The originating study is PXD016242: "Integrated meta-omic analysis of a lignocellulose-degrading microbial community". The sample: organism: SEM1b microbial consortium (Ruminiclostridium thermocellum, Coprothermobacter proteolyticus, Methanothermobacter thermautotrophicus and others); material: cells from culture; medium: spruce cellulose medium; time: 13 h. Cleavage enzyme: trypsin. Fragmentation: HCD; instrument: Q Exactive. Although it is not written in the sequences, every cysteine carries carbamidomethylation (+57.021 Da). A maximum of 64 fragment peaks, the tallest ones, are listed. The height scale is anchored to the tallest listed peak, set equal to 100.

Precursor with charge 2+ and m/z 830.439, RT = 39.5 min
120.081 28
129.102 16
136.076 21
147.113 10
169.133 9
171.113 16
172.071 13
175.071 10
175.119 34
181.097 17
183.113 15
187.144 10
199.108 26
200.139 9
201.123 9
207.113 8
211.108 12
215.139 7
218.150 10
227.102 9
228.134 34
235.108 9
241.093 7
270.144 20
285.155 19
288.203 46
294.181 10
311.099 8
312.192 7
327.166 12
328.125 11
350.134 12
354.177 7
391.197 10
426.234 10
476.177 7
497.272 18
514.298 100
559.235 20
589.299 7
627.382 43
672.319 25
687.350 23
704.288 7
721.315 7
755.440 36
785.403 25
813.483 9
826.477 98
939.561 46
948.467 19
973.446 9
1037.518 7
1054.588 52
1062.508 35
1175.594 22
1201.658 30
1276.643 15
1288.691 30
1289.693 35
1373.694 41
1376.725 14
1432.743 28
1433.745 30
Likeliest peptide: LNGSSFDIAQLPELR (99%)
PTMs: none; Monoisotopic mass: 1658.8628 Da; Explained intensity: 62%; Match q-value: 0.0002; Taxon: Coprothermobacter proteolyticus; Neutral mass: 1658.863 Da; Residues the ladder does not order: L1-N2, P12-E13
Fragment ions:
- 175.119: y1
- 288.203: y2
- 514.298: y4
- 627.382: y5
- 755.440: y6
- 826.477: y7
- 939.561: y8
- 1054.588: y9
- 1201.658: y10
- 1288.691: y11
- 1432.743: y13
- 228.134: b2
- 285.155: b3
- 721.315: b7
- 497.272: y4-NH3
- 211.108: b2-NH3
- 354.177: b4-H2O
- 704.288: b7-NH3
- 200.139: a2
- 172.071: int NG
- 175.071: int SS
- 199.108: int PE-CO
- 207.113: int SF-CO
- 227.102: int PE
- 235.108: int SF
- 350.134: int SFD
- 120.081: immonium F
- 1289.693: y11 13C
- 1433.745: y13 13C